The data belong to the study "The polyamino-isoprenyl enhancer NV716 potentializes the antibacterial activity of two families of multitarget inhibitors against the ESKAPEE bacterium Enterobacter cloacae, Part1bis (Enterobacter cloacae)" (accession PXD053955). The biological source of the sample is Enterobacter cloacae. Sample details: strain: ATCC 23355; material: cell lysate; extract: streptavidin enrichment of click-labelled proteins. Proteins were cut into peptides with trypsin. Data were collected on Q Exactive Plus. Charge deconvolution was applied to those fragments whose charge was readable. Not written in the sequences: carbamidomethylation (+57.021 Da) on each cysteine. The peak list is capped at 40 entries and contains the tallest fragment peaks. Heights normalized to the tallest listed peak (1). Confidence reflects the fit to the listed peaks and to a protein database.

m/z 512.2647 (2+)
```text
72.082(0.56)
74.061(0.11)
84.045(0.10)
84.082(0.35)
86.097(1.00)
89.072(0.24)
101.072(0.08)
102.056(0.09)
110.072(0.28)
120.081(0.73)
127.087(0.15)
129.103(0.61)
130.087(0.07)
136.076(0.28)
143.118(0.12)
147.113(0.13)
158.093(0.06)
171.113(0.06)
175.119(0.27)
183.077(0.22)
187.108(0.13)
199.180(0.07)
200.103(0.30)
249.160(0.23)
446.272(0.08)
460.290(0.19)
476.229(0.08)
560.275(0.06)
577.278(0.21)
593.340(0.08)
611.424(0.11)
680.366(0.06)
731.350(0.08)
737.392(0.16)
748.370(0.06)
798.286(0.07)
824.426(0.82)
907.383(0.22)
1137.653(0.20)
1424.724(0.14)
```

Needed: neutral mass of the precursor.
Taking the proton mass 1.00728 off the m/z and then multiplying by 2 gives 1022.515 Da.

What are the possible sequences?
AQSGSFASLR
How sure: very high

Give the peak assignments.
86.097: imm. L/I, 824.426: y8, 120.081: imm. F, 200.103: b2, 175.119: y1, 183.077: b2-NH3, 737.392: y7, 84.045: imm. Q-NH3, 446.272: y4, 593.340: y5, 101.072: imm. Q, 680.366: y6, 158.093: y1-NH3

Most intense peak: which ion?
The peak at m/z 86.097 comes from imm. L/I, that is, the immonium ion of leucine or isoleucine.

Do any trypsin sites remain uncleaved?
No missed sites.